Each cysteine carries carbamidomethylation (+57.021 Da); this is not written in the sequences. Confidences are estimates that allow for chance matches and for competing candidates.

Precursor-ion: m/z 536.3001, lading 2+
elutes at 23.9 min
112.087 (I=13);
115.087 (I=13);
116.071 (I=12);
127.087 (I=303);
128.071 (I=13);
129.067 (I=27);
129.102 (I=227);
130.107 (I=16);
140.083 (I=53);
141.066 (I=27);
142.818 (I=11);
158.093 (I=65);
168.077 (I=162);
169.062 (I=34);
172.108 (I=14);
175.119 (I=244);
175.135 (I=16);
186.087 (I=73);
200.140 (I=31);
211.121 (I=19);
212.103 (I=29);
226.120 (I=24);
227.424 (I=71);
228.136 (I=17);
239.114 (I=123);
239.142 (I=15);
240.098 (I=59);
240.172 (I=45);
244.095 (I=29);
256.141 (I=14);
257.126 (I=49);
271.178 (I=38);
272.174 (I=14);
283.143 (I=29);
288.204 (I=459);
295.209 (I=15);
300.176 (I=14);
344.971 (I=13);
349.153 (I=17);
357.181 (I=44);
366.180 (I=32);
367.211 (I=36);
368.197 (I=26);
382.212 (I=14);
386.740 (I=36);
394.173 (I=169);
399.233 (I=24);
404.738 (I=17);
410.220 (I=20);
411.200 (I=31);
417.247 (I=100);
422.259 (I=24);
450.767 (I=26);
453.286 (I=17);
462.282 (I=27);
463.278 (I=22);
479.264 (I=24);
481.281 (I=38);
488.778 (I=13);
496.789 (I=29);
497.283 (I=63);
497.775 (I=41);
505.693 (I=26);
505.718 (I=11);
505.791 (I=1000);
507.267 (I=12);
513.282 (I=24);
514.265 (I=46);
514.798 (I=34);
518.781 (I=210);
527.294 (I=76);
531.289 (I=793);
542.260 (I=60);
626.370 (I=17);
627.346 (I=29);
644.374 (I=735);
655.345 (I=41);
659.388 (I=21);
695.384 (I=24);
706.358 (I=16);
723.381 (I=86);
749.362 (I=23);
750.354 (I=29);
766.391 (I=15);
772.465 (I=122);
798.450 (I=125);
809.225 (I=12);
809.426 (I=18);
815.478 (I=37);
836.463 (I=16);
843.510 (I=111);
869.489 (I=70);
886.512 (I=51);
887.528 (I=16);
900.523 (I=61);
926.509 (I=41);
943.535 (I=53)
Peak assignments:
175.119 y1
288.204 y2
417.247 y3
531.289 y4
644.374 y5
815.478 y6
886.512 y7
943.535 y8
186.087 b2
257.126 b3
271.178 y2-NH3
399.233 y3-H2O
513.282 y4-H2O
514.265 y4-NH3
627.346 y5-NH3
798.450 y6-NH3
869.489 y7-NH3
926.509 y8-NH3
168.077 b2-H2O
169.062 b2-NH3
239.114 b3-H2O
240.098 b3-NH3
410.220 b4-H2O
411.200 b4-NH3
766.391 b7-H2O
158.093 a2
527.294 parent-H2O++
129.067 int GA
200.140 int IN-CO
228.136 int IN
244.095 int NE
357.181 int INE
112.087 immonium R-NH3
Plausible peptides:
* QGAK(carb)INEIR (prob. 90%)
PTMs: carbamylation on K4
Elemental formula: C44H78N16O15
Calculated monoisotopic mass: 1070.5833 Da
Precursor error: +2.2 ppm
Explained intensity: 51%
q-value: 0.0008
Neutral mass: 1070.586 Da
Order taken from the database: none

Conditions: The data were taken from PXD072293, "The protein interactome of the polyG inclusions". Sample origin: Homo sapiens. The study identifies proteins associated with polyG intranuclear inclusions, relevant to neuronal intranuclear inclusion disease. HEK293T cells expressing nuclear-localized polyG–EGFP were lysed and the inclusions were purified by differential centrifugation and high-salt and sarcosyl washes, then analysed by proteomics. The sample: strain: HEK293T; material: cells; genotype: nuclear polyG-EGFP overexpression; treatment: transfection with polyG-EGFP plasmid; time: 48 hours post transfection; extract: purified sarcosyl-insoluble inclusion fraction. Digestion protease: trypsin. Tandem mass spectra were obtained on timsTOF Pro by means of HCD fragmentation.